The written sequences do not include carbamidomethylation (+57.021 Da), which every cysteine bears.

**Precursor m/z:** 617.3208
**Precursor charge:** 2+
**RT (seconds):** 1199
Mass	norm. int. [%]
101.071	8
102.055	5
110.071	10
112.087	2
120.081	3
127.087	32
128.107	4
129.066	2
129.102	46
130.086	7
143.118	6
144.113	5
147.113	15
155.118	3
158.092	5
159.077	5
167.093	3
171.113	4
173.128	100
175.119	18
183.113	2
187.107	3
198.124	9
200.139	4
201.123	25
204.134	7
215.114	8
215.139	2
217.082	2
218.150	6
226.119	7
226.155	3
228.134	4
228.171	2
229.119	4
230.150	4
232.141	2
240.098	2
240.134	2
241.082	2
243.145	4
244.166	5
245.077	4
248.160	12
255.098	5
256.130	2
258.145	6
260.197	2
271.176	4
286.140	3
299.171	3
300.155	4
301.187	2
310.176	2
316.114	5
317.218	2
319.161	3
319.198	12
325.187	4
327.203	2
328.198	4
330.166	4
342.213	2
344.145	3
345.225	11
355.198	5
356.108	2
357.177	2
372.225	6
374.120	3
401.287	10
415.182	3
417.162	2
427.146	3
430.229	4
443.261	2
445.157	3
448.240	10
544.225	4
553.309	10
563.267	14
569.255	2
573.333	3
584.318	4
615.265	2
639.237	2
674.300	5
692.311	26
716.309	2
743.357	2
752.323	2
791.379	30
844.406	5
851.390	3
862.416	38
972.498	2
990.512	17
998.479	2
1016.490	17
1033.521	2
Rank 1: [Carbamyl]-TVKAVEDEATK
P(correct): 95%
Close rivals: nothing close
Elemental formula: C51H88N14O21 | Error: +1.8 ppm | Intensity explained: 40% | Bonds covered: 9 of 10 | Protein match: Talin-1 (TLN1, Q9Y490) | Taxon: Homo sapiens | Measured neutral mass: 1232.627 Da | Order not fixed by the main ion series: T1-V2
Labelled peaks:
y1-H2O	129.102
y8	862.416
y7	791.379
y6	692.311
y9	990.512
y1	147.113
y5	563.267
y3	319.198
y2	248.160
y4	448.240
b2-H2O	226.119
y1-NH3	130.086
b3	372.225
y6-H2O	674.300
y8-H2O	844.406
E immonium	102.055
b3-NH3	355.198
internal DEA	316.114
y2-H2O	230.150
internal AVE	300.155
y4-H2O	430.229
internal EDE	374.120
internal EDEA	445.157
internal AVED	415.182
internal VED	344.145
internal EDE-H2O	356.108
y9-H2O	972.498
y3-H2O	301.187
internal DEAT	417.162
b4	443.261

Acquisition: Sample from Homo sapiens. The sample: clinical group: histologically normal; time: adult; material: CD4+ T cells; extract: SDS-PAGE gel protein fractionation; method: gel fractionation, LTQ Orbitrap Velos; fraction: 39. Digestion: trypsin. MS/MS fragmentation: HCD.